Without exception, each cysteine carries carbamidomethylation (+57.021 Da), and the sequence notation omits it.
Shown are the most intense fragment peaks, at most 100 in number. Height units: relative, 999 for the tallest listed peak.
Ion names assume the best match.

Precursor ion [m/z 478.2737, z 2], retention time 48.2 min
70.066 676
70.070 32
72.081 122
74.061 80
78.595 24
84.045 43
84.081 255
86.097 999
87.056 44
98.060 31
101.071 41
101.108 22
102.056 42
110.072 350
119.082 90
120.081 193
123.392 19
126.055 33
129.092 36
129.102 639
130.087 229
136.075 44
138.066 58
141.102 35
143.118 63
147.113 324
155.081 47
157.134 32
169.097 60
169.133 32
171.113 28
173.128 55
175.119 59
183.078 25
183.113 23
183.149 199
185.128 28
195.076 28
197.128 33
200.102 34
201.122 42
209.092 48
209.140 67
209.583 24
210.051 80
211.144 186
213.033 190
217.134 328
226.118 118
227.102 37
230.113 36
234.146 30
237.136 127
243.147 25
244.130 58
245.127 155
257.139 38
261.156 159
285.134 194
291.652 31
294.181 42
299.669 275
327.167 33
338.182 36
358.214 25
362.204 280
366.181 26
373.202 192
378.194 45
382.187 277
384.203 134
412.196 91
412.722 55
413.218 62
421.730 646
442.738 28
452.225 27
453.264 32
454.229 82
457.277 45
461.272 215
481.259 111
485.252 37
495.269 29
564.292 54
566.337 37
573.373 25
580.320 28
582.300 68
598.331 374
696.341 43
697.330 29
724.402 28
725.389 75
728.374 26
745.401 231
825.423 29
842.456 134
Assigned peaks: 147.113 [y1]; 261.156 [y2]; 362.204 [y3]; 461.272 [y4]; 598.331 [y5]; 299.669 [y5^2]; 745.401 [y6]; 373.202 [y6^2]; 842.456 [y7]; 421.730 [y7^2]; 211.144 [b2]; 358.214 [b3]; 495.269 [b4]; 129.102 [y1-18]; 130.087 [y1-17]; 243.147 [y2-18]; 244.130 [y2-17]; 580.320 [y5-18]; 728.374 [y6-17]; 825.423 [y7-17]; 412.722 [y7-18^2]; 413.218 [y7-17^2]; 183.149 [a2]; 173.128 [int(VT-28)]; 183.113 [int(VT-18)]; 201.122 [int(VT)]; 209.140 [int(HV-28)]; 217.134 [int(PF-28)]; 237.136 [int(HV)]; 245.127 [int(PF)]; 257.139 [int(FH-28)]; 285.134 [int(FH)]; 338.182 [int(HVT)]; 382.187 [int(PFH)]; 384.203 [int(FHV)]; 452.225 [int(HVTN)]; 481.259 [int(PFHV)]; 485.252 [int(FHVT)]; 70.066 [imm(P)]; 72.081 [imm(V)]; 74.061 [imm(T)]; 84.081 [imm(K-17)]; 86.097 [imm(L/I)]; 87.056 [imm(N)]; 101.108 [imm(K)]; 110.072 [imm(H)]; 120.081 [imm(F)]
Ranking:
- LPFHVTNK (confidence 99%)
Mods: none; Chemical formula: C45H70N12O11; Theoretical neutral mass: 954.5287 Da; Mass error: +4.3 ppm; Backbone bonds with an ion: 7 of 7; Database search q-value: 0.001; Protein: Cytochrome c oxidase polypeptide VIIc (cox-7c, O18687); Protein positions: 46-53; Organism: Caenorhabditis elegans

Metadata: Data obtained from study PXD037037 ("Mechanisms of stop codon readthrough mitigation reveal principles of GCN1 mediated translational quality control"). The study covers Caenorhabditis elegans and Homo sapiens. The digesting enzyme was trypsin. MS2 spectra: HCD, acquired on Q Exactive HF.